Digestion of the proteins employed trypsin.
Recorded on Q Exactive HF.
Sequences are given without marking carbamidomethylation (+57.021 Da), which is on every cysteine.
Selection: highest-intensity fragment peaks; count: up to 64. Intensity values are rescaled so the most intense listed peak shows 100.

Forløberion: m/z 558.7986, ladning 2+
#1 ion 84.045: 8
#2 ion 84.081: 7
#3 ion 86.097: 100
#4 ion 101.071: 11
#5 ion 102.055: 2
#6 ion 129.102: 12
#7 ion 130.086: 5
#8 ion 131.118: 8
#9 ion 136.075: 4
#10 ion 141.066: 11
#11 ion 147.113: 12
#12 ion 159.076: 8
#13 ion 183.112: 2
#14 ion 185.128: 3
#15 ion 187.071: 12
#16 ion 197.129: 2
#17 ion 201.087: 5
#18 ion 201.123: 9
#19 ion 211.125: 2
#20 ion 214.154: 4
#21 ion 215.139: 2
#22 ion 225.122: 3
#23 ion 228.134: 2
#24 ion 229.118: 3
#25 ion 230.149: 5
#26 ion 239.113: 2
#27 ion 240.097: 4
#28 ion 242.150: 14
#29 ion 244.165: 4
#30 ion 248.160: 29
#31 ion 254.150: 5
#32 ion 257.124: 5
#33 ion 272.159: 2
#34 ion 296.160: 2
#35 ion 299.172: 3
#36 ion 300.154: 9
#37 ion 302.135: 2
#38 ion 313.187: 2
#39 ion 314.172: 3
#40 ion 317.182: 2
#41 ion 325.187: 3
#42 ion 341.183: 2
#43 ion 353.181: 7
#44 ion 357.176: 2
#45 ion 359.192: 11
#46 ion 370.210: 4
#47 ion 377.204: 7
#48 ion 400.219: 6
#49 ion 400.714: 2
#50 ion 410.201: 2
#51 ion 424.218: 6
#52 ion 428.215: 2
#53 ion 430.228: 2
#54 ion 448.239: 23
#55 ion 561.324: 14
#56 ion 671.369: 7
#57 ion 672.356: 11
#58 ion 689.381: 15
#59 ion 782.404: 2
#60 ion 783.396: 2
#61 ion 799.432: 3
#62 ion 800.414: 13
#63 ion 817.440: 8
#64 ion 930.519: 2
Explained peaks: 84.05 is E-H2O immonium, 84.08 is K-NH3 immonium, 86.10 is L/I immonium, 101.07 is Q immonium, 102.06 is E immonium, 129.10 is y1-H2O, 130.09 is y1-NH3, 147.11 is y1, 185.13 is int(IA), 201.09 is int(AE), 214.15 is int(LQ-CO), 230.15 is y2-H2O, 242.15 is int(LQ), 248.16 is y2, 272.16 is y5-H2O++, 296.16 is int(IAE-H2O), 299.17 is b3, 302.14 is int(AET), 313.19 is int(QIA), 314.17 is int(IAE), 359.19 is y3-H2O, 377.20 is y3, 400.22 is a4, 400.71 is y7-H2O++, 410.20 is b4-H2O, 428.22 is b4, 430.23 is y4-H2O, 448.24 is y4, 561.32 is y5, 671.37 is y6-H2O, 672.36 is y6-NH3, 689.38 is y6, 800.41 is y7-H2O
Top hit: GLQEQIAETK, probability 98%
Modifications: none | Formula: C47H81N13O18 | Monoisotopic mass: 1115.5823 Da | Precursor mass error: +0.4 ppm | Matched intensity: 71% | Cleavages seen: 7 of 9 | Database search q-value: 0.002